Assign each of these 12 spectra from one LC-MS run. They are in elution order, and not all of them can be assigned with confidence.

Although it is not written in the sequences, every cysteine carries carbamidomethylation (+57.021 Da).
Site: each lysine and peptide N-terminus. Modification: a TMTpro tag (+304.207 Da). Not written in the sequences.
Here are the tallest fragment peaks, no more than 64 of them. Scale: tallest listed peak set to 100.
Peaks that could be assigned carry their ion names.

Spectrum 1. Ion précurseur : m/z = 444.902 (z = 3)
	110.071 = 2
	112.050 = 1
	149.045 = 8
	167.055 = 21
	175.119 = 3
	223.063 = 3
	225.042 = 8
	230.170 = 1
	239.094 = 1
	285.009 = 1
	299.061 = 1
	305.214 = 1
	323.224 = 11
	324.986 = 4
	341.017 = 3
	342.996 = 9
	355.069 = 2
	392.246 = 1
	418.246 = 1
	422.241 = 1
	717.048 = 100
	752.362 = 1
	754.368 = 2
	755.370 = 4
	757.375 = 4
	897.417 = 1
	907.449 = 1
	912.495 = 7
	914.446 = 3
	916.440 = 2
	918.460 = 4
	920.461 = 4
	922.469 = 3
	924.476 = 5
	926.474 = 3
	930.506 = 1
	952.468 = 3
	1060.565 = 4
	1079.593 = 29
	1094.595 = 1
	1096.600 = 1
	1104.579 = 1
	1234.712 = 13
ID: no reliable match
Precursor neutral mass: 1331.684 Da

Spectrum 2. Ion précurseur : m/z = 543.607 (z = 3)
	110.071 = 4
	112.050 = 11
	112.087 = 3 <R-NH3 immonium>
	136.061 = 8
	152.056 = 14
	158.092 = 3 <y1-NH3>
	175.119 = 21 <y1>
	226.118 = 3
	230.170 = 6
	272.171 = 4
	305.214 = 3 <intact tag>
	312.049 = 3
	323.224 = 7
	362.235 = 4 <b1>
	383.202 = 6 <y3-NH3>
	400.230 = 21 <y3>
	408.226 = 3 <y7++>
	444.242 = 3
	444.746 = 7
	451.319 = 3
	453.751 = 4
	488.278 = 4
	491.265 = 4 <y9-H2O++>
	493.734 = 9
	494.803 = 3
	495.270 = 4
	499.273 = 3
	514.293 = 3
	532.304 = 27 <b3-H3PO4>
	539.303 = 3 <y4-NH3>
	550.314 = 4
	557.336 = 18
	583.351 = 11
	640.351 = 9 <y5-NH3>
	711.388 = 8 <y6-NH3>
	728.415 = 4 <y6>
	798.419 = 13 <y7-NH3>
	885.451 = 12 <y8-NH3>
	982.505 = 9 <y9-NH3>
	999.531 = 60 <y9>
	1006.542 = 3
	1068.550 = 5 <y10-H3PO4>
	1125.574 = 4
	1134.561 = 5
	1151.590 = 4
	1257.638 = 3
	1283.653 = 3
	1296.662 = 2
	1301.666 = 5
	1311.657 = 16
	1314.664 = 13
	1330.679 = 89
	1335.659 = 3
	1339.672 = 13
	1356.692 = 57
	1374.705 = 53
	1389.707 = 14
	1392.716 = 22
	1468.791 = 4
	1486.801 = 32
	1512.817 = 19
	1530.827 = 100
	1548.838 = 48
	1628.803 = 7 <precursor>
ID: GTS[Phospho]PSSATRPQR
Match confidence: 95%
Molecular formula: C57[13C]7H111N20[15N]2O25P | Precursor neutral mass: 1627.799 Da

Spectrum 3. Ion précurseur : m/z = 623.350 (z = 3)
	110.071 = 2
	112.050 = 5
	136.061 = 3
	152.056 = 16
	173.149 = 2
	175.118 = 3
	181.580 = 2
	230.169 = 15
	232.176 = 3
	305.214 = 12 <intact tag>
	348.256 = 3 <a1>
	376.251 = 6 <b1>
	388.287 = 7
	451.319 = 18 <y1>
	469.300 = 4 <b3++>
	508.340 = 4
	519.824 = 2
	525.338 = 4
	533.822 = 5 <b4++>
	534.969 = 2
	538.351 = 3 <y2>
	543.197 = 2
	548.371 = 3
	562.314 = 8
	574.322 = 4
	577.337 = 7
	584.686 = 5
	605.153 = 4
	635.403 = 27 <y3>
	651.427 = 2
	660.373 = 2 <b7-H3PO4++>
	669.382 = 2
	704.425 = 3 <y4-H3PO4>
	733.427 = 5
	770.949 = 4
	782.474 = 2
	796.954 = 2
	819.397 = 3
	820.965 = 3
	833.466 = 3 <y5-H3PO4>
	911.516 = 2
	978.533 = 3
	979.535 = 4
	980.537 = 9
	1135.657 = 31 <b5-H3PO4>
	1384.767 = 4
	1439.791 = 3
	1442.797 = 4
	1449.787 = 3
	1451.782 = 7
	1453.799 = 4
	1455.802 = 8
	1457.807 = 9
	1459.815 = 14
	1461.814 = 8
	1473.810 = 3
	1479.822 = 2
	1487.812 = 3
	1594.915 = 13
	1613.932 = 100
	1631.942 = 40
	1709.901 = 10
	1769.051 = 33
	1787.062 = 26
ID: AKEES[Phospho]PSK
Match confidence: 99%
Molecular formula: C60[13C]21H138N13[15N]6O27P | Precursor neutral mass: 1867.028 Da

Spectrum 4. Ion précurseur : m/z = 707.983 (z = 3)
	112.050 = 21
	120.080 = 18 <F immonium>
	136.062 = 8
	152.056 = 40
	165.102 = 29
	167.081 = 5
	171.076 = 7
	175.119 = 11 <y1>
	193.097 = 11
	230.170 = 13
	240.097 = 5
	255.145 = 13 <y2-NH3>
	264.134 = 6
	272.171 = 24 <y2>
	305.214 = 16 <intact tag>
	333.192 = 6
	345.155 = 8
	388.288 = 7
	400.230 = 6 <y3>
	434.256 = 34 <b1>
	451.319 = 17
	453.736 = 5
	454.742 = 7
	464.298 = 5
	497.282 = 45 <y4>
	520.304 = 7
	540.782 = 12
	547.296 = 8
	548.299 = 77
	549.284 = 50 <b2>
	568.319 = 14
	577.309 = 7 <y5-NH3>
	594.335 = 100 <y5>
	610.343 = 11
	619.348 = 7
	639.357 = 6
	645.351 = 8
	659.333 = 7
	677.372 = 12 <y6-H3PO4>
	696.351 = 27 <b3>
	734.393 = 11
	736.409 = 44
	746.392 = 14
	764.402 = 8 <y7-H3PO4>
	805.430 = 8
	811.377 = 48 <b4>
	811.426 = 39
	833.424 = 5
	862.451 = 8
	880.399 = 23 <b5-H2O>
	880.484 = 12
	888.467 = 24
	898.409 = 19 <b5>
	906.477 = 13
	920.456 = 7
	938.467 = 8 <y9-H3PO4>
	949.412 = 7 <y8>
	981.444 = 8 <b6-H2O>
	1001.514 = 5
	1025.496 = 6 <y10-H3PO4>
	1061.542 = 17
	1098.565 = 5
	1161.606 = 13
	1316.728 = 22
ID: EDFDSTSSSST[Phospho]PPQPR
Match confidence: 90%
Runners-up: EDFDSTSSSS[Phospho]TPPQPR, 5%
Molecular formula: C79[13C]7H134N21[15N]2O37P | Precursor neutral mass: 2120.927 Da

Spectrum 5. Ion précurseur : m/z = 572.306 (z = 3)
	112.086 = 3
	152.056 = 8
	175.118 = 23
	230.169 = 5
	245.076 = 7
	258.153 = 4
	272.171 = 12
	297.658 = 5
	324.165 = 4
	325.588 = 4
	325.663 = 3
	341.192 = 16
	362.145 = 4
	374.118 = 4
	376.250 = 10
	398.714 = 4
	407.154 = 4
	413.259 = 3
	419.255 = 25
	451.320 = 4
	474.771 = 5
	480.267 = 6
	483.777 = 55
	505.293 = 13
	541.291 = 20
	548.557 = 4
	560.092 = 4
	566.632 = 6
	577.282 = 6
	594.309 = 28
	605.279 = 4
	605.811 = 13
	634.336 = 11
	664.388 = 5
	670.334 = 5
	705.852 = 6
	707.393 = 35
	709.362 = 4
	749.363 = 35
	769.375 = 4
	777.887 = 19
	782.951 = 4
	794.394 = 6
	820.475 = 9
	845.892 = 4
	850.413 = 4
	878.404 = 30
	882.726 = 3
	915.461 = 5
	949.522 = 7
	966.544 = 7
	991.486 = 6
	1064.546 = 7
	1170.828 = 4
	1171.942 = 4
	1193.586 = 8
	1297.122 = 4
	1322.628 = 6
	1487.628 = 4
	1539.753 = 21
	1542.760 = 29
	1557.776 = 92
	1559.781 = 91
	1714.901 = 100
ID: none found
Precursor neutral mass: 1713.896 Da

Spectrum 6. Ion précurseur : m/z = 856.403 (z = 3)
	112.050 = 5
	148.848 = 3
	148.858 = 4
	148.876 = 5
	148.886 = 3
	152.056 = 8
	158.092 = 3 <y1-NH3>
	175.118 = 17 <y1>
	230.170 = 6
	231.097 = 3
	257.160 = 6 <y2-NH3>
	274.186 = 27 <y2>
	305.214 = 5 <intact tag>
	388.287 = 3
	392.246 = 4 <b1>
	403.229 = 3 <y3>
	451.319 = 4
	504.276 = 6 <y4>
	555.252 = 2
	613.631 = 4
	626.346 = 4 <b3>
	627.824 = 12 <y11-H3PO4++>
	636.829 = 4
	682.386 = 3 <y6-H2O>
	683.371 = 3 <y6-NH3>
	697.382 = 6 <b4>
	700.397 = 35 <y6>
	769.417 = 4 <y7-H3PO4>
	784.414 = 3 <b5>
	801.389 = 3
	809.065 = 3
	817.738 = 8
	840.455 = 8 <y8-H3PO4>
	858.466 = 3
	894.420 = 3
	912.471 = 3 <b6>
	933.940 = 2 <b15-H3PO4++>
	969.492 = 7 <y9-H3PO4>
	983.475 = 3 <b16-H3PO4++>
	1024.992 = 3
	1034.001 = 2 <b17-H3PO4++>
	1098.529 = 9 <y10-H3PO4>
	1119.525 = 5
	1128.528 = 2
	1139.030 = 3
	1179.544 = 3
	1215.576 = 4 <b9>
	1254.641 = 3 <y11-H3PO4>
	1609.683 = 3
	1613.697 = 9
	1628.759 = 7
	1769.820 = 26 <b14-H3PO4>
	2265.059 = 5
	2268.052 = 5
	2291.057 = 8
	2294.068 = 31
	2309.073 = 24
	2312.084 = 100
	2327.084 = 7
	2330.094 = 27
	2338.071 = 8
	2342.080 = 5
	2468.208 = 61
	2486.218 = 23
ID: SFSASQSTDREEAS[Phospho]PVTEVR
Match confidence: 99%
Molecular formula: C97[13C]7H169N28[15N]2O43P | Precursor neutral mass: 2566.187 Da

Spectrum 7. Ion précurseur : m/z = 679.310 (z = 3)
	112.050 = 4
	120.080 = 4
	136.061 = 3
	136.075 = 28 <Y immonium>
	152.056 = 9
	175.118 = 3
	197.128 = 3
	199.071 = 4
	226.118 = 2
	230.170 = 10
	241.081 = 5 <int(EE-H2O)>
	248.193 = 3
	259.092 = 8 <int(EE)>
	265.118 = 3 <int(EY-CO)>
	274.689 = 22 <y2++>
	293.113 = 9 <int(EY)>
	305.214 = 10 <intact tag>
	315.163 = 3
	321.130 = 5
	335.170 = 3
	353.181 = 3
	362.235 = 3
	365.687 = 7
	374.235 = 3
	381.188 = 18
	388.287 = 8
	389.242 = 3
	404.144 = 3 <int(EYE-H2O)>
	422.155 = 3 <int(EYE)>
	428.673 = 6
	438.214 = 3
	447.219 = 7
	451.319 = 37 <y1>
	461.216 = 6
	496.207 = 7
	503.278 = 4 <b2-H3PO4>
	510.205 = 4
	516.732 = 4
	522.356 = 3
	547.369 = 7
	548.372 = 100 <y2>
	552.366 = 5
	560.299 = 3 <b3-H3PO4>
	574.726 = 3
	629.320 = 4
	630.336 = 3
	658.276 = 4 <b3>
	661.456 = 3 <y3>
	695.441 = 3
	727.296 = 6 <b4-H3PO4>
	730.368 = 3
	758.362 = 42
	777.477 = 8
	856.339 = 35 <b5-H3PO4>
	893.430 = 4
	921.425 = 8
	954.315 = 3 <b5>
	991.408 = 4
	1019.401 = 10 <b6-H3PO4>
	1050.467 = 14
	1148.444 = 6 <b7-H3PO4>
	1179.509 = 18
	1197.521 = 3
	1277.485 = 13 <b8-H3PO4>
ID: S[Phospho]EGS[Phospho]EYEEIPK
Match confidence: 65%
Runners-up: S[Phospho]EGS[Phospho]EYEELPK, 35%
Precursor neutral mass: 2034.908 Da

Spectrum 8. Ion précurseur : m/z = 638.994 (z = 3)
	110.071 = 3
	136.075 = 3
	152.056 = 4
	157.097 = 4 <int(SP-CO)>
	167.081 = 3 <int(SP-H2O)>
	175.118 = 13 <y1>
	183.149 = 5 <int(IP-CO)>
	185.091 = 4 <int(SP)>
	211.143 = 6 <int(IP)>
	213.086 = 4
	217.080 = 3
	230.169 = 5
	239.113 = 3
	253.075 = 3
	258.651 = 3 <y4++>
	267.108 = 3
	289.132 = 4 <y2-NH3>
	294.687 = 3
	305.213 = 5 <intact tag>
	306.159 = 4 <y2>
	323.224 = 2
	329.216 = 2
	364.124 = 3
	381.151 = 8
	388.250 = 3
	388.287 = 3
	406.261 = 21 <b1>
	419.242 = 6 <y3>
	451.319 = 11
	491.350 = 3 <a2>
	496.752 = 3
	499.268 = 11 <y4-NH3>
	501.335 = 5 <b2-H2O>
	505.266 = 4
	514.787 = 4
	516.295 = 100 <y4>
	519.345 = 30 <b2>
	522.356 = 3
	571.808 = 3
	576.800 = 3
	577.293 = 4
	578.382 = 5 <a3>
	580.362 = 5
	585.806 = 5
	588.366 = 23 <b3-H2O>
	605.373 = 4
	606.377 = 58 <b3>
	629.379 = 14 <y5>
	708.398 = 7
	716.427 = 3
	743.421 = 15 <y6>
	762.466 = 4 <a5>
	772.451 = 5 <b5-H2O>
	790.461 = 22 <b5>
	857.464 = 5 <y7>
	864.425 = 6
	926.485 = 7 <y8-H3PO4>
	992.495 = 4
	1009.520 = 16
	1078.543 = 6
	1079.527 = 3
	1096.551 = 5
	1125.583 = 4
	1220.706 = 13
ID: TISPSTS[Phospho]NNIPLMR
Match confidence: 90%
Molecular formula: C72[13C]7H137N20[15N]2O28PS | Precursor neutral mass: 1913.960 Da

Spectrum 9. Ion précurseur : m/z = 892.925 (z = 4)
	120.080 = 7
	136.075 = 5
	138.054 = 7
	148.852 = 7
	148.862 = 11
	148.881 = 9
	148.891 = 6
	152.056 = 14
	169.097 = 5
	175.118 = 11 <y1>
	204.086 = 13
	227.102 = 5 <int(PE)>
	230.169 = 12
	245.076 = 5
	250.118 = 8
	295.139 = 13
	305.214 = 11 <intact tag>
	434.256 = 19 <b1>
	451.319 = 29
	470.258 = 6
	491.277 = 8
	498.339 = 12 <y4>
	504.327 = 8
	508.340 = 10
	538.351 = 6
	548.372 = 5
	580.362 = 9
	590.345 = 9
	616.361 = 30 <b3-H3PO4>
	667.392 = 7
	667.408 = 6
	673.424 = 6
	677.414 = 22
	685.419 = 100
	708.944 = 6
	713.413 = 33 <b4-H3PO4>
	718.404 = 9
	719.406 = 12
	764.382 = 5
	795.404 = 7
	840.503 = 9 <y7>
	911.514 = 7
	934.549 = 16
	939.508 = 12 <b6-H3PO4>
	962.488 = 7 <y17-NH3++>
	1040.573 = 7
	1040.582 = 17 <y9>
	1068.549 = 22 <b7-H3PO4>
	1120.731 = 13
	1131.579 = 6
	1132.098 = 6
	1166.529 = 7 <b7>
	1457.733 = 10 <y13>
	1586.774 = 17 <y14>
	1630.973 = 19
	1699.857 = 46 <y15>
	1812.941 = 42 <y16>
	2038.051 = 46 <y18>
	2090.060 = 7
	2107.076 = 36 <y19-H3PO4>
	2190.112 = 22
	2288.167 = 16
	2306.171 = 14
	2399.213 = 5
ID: ELS[Phospho]PPEEPTS[Phospho]PQIIEQSSDAEGREPILR
Match confidence: 95%
Runners-up: ELS[Phospho]PPEEPT[Phospho]SPQIIEQSSDAEGREPILR, 5%
Molecular formula: C140[13C]7H241N37[15N]2O59P2 | Precursor neutral mass: 3567.671 Da

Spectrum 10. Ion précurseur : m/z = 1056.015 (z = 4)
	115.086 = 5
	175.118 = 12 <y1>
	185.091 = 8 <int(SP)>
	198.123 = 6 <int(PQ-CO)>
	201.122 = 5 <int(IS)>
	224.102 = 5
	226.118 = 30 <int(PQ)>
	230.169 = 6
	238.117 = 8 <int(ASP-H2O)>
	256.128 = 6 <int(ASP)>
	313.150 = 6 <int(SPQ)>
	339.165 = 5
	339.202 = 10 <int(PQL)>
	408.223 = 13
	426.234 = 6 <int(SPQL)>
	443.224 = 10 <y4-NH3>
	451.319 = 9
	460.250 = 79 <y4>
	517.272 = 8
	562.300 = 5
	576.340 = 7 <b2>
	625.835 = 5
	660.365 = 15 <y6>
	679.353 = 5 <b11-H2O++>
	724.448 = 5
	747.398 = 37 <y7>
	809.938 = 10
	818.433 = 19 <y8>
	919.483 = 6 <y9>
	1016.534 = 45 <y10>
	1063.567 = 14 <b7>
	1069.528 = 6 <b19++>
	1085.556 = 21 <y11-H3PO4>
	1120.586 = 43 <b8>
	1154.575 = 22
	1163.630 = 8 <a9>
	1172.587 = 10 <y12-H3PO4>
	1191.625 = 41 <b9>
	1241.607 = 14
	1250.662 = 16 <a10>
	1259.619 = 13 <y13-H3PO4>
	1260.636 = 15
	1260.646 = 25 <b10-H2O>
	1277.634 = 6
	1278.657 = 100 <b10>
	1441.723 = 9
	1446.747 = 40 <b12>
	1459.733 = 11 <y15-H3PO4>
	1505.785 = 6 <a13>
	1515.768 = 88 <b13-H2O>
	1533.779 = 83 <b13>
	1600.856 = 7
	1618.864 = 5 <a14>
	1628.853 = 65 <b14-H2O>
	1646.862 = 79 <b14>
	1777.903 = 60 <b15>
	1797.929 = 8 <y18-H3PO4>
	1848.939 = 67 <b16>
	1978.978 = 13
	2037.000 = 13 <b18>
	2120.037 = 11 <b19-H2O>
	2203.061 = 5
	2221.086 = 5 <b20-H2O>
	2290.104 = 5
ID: RDISASEGASPASLMAMGTTSPQLSLSSS[Phospho]PTASVTPSTR
Match confidence: 95%
Molecular formula: C165[13C]7H292N47[15N]2O67PS2 | Precursor neutral mass: 4220.031 Da

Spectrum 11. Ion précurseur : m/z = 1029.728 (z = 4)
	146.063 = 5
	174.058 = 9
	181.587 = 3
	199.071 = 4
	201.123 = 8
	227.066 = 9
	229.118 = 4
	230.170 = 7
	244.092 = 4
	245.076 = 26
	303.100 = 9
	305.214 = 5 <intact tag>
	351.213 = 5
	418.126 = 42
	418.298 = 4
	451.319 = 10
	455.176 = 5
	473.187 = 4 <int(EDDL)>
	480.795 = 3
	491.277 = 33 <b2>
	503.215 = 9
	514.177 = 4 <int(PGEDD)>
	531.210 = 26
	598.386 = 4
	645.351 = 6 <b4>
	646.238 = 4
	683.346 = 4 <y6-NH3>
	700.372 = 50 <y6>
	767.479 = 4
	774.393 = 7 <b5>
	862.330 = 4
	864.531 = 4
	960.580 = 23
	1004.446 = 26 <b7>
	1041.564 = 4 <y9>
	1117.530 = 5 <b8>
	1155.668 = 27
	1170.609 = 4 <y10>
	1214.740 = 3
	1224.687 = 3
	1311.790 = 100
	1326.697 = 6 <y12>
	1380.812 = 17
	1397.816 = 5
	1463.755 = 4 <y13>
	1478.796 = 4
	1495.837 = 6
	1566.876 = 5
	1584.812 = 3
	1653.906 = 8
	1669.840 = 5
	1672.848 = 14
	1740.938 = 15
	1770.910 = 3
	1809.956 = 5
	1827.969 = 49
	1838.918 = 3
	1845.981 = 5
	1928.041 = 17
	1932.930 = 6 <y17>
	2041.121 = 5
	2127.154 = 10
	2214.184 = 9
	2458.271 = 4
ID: ADPGEDDLGGTVDIVES[Phospho]EPENEHGVELLDPNNSIR
Match confidence: 60%
Runners-up: ADPGEDDLGGT[Phospho]VDIVESEPENEHGVELLDPNNSIR, 30%
Precursor neutral mass: 4114.883 Da

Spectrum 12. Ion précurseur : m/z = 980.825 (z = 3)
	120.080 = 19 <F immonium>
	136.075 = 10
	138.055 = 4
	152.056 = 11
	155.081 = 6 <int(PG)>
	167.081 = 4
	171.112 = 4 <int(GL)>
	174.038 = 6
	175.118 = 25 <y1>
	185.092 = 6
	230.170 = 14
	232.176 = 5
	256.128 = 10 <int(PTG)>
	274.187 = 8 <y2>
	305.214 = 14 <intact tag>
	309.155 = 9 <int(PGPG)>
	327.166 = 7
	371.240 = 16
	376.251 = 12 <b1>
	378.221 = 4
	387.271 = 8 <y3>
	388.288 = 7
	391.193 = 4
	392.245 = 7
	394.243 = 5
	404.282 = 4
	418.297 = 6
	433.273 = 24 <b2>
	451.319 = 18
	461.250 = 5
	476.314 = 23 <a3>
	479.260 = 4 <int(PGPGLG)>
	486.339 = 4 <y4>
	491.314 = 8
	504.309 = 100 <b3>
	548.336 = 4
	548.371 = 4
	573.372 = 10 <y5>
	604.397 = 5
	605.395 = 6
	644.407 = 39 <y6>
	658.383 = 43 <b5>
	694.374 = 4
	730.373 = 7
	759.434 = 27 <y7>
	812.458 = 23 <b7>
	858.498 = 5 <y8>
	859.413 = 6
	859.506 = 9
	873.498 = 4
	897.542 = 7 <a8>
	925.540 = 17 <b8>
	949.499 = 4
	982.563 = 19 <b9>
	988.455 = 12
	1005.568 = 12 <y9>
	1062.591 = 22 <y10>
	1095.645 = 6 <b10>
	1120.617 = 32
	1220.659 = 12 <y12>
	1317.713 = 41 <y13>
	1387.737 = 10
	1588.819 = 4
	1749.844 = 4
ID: AGAPGPGLGICSNS[Phospho]PTGGFVDASVLVR
Match confidence: 80%
Runners-up: AGAPGPGLGICS[Phospho]NSPTGGFVDASVLVR, 20%
Precursor neutral mass: 2939.453 Da

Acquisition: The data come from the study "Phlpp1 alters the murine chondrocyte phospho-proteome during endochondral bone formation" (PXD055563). The sample was sourced from Mus musculus. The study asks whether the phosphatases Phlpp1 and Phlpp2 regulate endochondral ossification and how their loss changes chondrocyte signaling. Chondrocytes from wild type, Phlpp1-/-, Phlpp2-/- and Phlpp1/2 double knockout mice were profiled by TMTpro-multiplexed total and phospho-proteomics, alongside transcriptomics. Experimental condition: material: chondrocytes; extract: phosphopeptide enriched (Fe-NTA); fraction: 01. The protease used was trypsin. Spectrometer: Orbitrap Fusion Lumos.